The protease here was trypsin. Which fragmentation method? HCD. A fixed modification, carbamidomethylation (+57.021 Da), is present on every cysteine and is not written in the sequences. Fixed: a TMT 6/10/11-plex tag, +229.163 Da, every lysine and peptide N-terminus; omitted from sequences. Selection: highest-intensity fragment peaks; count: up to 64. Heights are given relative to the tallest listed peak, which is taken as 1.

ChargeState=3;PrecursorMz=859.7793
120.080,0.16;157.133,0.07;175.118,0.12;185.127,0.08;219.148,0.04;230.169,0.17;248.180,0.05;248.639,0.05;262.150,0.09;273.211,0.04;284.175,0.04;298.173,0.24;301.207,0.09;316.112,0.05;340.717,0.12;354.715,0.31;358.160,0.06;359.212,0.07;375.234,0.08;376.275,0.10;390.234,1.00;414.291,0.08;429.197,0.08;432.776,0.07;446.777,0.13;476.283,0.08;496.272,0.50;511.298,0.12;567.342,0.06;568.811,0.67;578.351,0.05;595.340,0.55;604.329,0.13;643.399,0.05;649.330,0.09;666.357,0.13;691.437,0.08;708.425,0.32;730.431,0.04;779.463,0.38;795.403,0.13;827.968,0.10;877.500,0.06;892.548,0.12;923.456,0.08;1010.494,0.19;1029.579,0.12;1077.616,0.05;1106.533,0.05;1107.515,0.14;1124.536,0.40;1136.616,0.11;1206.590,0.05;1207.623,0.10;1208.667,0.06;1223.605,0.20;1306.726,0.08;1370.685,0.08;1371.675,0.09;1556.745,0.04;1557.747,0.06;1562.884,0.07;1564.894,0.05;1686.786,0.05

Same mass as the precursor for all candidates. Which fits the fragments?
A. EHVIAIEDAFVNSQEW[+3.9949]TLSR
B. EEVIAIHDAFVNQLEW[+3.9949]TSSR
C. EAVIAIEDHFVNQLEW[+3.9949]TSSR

Answer: A
The b and y ion matches total 27 for A, 12 for B and 8 for C.

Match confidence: 90%
Fragment matches: y1 +R (175.118), y2 +S (262.150), y3 +L (375.234), y4 +T (476.283), y5 +W[+3.9949] (666.357), y6 +E (795.403), y7 +Q (923.456), y8 +S (1010.494), y9 +N (1124.536), y10 +V (1223.605), y11 +F (1370.685), y13 +DA (1556.745), b1 +E (359.212), b2 +H (496.272), b2^2+ (248.639), b3 +V (595.340), b3^2+ (298.173), b4 +I (708.425), b4^2+ (354.715), b5 +A (779.463), b5^2+ (390.234), b6 +I (892.548), b6^2+ (446.777), b7^2+ +E (511.298), b8 +D (1136.616), b8^2+ (568.811), b9^2+ +A (604.329), y5-17 (649.330), y9-18 (1106.533), y9-17 (1107.515), y10-17 (1206.590), a3 (567.342), internal IA-28 (157.133), internal IA (185.127), internal EDA (316.112), internal IED (358.160), internal AIED (429.197), Imm-F (120.080), intact tag (230.169), y13 isotope (1557.747)